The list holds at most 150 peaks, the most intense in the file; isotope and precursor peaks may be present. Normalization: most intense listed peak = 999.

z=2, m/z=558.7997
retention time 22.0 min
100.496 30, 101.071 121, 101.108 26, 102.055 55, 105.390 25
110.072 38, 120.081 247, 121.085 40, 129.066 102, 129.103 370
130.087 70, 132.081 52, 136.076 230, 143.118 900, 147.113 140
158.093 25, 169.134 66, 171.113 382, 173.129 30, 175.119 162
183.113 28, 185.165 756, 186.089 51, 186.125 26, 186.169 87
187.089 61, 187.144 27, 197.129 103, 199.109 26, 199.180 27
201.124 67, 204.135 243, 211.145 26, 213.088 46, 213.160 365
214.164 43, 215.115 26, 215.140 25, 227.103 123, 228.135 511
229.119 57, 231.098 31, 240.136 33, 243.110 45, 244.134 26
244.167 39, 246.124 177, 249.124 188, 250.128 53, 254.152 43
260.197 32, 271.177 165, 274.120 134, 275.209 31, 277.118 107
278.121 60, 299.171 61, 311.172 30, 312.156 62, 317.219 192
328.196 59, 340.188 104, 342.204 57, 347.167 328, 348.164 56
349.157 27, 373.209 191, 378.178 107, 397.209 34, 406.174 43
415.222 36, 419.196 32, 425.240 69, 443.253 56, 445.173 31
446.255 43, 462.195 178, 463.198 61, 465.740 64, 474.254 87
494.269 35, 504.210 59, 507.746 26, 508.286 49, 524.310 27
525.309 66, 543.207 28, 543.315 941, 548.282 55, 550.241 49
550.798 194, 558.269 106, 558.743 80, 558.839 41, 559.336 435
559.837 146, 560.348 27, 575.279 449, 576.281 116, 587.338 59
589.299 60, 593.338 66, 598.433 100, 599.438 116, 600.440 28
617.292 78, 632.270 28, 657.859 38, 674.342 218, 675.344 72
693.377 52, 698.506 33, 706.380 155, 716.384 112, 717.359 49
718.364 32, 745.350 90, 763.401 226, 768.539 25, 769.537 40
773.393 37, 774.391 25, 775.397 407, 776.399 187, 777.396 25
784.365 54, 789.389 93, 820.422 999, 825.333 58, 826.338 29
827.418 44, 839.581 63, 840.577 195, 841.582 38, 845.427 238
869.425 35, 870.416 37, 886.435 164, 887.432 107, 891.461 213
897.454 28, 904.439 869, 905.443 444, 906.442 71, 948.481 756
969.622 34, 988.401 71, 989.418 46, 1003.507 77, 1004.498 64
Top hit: LVETVLDGDR (confident)
Mods: none
Monoisotopic mass: 1115.5823 Da
Precursor error: +2.3 ppm
Matched intensity: 28%
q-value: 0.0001
From protein: O-phosphoseryl-tRNA(Sec) selenium transferase (spcS, Q6LZM9)
Position in protein: 182-191
Organism: Methanococcus maripaludis
Observed mass: 1115.585 Da
Order taken from the database: G8-D9
Peak identities: 102.055 immonium E, 158.093 y1-17, 175.119 y1, 185.165 a2, 186.169 a2 isotope, 213.160 b2, 214.164 b2 isotope, 342.204 b3, 347.167 y3, 425.240 b4-18, 443.253 b4, 445.173 y4-17, 462.195 y4, 463.198 y4 isotope, 524.310 b5-18, 575.279 y5, 674.342 y6, 675.344 y6 isotope, 775.397 y7, 776.399 y7 isotope, 777.396 y7 2nd isotope, 886.435 y8-18, 887.432 y8-18 isotope, 904.439 y8, 905.443 y8 isotope, 906.442 y8 2nd isotope, 1003.507 y9
Likely co-fragmented peptide: GLGAGGYPEIGK/2 at m/z 559.80, with 147.113 y1, 171.113 b2, 204.135 y2, 228.135 b3, 299.171 b4, 317.219 y3, 543.315 y5, 576.281 b7, 706.380 y6, 763.401 y7, 820.422 y8, 891.461 y9, 948.481 y10

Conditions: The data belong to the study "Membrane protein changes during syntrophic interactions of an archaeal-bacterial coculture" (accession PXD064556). Species listed for the study: Nitratidesulfovibrio vulgaris str. Hildenborough and Methanococcus maripaludis S2. Experimental condition: treatment: monoculture; material: whole cells; medium: CCMA medium, anaerobic, 37 °C; time: stationary phase. The peptides result from digestion with trypsin. Instrument: Orbitrap Exploris 480 (fragmentation by HCD).